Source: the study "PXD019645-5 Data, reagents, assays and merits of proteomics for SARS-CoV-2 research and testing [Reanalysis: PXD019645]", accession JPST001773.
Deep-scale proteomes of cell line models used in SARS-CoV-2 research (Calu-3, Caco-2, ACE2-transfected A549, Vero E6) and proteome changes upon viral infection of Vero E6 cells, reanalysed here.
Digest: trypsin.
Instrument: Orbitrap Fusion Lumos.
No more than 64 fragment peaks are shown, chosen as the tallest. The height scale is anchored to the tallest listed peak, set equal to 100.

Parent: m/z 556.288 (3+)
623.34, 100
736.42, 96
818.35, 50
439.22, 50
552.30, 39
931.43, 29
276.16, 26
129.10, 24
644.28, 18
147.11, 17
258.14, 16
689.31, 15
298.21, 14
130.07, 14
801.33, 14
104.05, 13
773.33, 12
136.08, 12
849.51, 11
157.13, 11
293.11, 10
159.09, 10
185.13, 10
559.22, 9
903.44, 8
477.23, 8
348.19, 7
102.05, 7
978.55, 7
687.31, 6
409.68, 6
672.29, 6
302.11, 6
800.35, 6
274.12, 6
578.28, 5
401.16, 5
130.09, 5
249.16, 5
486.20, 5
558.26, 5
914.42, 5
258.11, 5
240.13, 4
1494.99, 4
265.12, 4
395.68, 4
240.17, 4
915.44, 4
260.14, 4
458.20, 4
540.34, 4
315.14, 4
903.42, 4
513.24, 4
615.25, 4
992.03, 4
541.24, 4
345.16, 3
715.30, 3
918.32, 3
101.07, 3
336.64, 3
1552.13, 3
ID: MKDWQEIIALYEK
Probability correct: 0.99
Calculated mass: 1665.8436 Da
Share of listed intensity explained: 81%
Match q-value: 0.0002
Neutral mass: 1665.842 Da
Residues whose order the peaks leave open: M1-K2, D3-Q5
Peak assignments: {"101.07": "immonium Q", "102.05": "immonium E", "104.05": "immonium M", "129.10": "y(1)-H2O+", "130.09": "y(1)-NH3+", "136.08": "immonium Y", "147.11": "y(1)+", "157.13": "int IA-CO", "159.09": "immonium W", "185.13": "int IA", "258.14": "y(2)-H2O+", "260.14": "b(2)+", "265.12": "int YE-CO", "274.12": "int DW-CO", "276.16": "y(2)+", "293.11": "int YE", "298.21": "int IIA", "302.11": "int DW", "315.14": "int WQ", "336.64": "b(5)-NH3++", "345.16": "b(5)++", "348.19": "int ALY", "401.16": "b(6)-NH3++", "409.68": "b(6)++", "439.22": "y(3)+", "477.23": "int ALYE", "552.30": "y(4)+", "558.26": "int KDWQ", "559.22": "int DWQE", "623.34": "y(5)+", "672.29": "b(5)-NH3+", "689.31": "b(5)+", "736.42": "y(6)+", "818.35": "b(6)+", "849.51": "y(7)+", "903.44": "a(7)+", "931.43": "b(7)+", "978.55": "y(8)+"}